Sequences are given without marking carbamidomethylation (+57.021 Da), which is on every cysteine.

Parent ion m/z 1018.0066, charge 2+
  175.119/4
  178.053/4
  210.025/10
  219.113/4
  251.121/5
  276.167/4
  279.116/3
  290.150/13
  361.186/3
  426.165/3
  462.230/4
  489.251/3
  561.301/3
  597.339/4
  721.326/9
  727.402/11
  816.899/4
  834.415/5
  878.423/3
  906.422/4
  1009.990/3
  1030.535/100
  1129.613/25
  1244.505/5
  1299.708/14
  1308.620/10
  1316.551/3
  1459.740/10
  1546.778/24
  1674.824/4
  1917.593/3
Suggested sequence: FAAAQSCGLVPVLCVGETR
Confidence in the match: 99%
Mass error: -2.0 ppm | Bond coverage: 14 of 18 | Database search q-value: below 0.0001 | Measured neutral mass: 2033.999 Da
Peak assignments:
y1: 175.119
b2: 219.113
y2: 276.167
b3: 290.150
b4: 361.186
y4: 462.230
b5: 489.251
y5: 561.301
y6: 721.326
y7: 834.415
a9: 878.423
b9: 906.422
y9: 1030.535
y10: 1129.613
y12: 1299.708
y13: 1459.740
y14: 1546.778
y15: 1674.824

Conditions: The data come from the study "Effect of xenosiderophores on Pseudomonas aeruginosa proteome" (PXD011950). organism=Pseudomonas aeruginosa PAO1. Sample conditions: strain: PAO1; material: cell lysate; medium: iron-starvation medium. The peptides result from digestion with trypsin. Recorded on Q Exactive.